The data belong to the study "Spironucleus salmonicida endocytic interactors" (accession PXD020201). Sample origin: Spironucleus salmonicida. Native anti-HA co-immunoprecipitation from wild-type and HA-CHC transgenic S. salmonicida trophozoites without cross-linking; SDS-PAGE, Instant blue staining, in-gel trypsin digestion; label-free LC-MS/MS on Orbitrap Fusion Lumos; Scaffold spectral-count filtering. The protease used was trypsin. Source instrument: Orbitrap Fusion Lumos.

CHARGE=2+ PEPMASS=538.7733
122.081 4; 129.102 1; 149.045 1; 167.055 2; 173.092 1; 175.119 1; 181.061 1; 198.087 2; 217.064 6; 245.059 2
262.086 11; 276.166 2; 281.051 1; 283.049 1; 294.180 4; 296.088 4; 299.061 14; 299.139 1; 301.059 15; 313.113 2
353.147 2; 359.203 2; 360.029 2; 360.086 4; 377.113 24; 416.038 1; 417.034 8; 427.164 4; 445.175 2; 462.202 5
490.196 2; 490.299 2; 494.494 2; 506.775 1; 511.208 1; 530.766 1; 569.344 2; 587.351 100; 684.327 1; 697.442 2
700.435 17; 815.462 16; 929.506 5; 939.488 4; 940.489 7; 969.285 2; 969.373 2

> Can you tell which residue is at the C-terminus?
Residue: arginine (R).

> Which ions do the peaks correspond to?
175.119 = y1 | 276.166 = y2 | 490.299 = y4 | 587.351 = y5 | 294.180 = y5 2+ | 700.435 = y6 | 815.462 = y7 | 929.506 = y8 | 262.086 = b2 | 377.113 = b3 | 490.196 = b4 | 569.344 = y5-H2O | 198.087 = b2-CH4SO | 245.059 = b2-NH3 | 313.113 = b3-CH4SO | 360.086 = b3-NH3 | 462.202 = a4 | 506.775 = prec-CH4SO 2+

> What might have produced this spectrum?
M[Oxidation]NDIPTLTR, confident